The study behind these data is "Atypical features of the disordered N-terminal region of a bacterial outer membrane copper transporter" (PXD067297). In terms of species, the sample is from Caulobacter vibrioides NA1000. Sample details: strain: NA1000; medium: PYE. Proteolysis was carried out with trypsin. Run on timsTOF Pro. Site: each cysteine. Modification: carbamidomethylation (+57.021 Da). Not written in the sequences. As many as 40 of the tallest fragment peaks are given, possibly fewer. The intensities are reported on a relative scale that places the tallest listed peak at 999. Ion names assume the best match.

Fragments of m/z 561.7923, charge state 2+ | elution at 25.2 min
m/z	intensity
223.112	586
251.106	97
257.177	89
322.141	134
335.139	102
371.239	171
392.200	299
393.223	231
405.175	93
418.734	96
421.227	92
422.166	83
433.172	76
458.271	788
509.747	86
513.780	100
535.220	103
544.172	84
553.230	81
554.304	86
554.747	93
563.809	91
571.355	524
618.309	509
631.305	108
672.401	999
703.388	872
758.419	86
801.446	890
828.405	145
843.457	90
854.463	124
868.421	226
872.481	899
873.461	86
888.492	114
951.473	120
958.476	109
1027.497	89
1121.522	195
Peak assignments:
y_3 371.239
y_4 458.271
y_5 571.355
y_6 672.401
y_7 801.446
y_8 872.481
b_3 322.141
y_8-H2O 854.463
b_4-H2O 433.172
Assignment: SYAETISVPR, 99%
Molecular formula: C49H79N13O17; Mass error: -1.5 ppm; Matched intensity: 47%; Protein match: TonB-dependent receptor (CCNA_00210, A0A0H3C4Q2); Species: Caulobacter vibrioides; Cleavage: one end was not made by the enzyme; Order not shown by the fragments: S1-Y2, V8-R10